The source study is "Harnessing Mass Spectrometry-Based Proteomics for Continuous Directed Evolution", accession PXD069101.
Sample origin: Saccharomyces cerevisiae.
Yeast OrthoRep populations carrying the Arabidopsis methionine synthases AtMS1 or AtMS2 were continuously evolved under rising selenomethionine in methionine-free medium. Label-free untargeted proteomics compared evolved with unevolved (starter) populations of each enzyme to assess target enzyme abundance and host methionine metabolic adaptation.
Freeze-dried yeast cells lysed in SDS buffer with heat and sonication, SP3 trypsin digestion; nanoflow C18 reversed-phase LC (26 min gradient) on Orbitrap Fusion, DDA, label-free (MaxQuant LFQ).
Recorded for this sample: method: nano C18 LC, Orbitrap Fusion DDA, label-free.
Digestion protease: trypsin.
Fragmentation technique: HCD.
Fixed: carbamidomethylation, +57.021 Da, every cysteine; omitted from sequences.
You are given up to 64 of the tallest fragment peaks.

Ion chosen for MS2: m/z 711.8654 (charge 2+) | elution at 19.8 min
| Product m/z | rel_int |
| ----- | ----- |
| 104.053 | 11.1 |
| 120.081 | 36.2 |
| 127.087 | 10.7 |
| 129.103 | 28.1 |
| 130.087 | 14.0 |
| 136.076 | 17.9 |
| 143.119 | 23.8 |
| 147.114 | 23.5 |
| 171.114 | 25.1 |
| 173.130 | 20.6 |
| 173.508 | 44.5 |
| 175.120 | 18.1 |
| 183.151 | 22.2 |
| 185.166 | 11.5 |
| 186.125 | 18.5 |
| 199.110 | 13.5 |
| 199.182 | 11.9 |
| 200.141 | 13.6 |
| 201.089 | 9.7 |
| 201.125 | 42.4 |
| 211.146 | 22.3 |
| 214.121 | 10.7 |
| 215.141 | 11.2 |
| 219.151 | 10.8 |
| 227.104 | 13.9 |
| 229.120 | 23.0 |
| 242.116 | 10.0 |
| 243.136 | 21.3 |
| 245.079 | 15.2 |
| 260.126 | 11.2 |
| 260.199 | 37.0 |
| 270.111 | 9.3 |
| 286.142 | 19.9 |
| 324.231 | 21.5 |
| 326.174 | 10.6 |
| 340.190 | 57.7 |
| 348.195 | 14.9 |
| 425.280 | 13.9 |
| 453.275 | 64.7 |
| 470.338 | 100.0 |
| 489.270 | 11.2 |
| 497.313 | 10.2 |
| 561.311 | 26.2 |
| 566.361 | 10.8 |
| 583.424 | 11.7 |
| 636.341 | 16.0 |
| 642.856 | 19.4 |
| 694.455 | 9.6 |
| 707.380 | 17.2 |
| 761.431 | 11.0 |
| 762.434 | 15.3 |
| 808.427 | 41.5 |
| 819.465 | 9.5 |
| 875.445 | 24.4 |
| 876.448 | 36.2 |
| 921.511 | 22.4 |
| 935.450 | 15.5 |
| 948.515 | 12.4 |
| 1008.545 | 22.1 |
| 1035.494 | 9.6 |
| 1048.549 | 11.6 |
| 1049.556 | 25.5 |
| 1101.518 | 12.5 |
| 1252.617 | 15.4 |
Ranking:
1. VADESLTAFNDLK: secure, 99%
Calculated monoisotopic mass: 1421.7038 Da
Matched intensity: 27%
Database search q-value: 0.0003
Observed mass: 1421.716 Da
Specificity: one end was not made by the enzyme
Assignments: 120.081 is immonium F, 129.103 is y1-H2O, 130.087 is y1-NH3, 143.119 is a2, 147.114 is y1, 171.114 is b2, 260.199 is y2, 286.142 is b3, 489.270 is y4, 636.341 is y5, 707.380 is y6, 808.427 is y7, 921.511 is y8, 1008.545 is y9, 1252.617 is y11